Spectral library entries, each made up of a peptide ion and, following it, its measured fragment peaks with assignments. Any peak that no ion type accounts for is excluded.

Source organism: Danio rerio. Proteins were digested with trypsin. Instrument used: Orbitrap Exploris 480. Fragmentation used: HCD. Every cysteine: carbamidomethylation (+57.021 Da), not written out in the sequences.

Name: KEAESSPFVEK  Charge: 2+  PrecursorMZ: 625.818
120.081: 4.0% Imm-F
129.102: 100.0% y1-H2O
130.086: 13.0% y1-NH3
147.113: 25.5% y1
240.135: 34.6% b2-H2O
241.119: 5.5% b2-NH3
245.129: 4.7% internal PF
258.144: 33.3% b2
276.156: 24.5% y2
344.197: 6.2% internal PFV
356.169: 4.0% b7-H2O²⁺
375.226: 12.9% y3
458.222: 4.0% b4
473.241: 7.7% internal PFVE
522.293: 3.5% y4
614.288: 8.6% b6-H2O
616.803: 6.2% precursor-H2O²⁺
617.302: 33.3% precursor-NH3²⁺
619.350: 33.6% y5
632.288: 14.6% b6
706.378: 10.4% y6
793.412: 25.8% y7
859.391: 3.5% b8-NH3
876.412: 26.9% b8
922.450: 19.6% y8
947.484: 5.9% a9
957.461: 5.6% b9-H2O
975.477: 24.2% b9
993.491: 72.3% y9
1086.512: 3.6% b10-H2O
1104.517: 19.4% b10
1122.534: 52.6% y10
Estimated confidence: 99%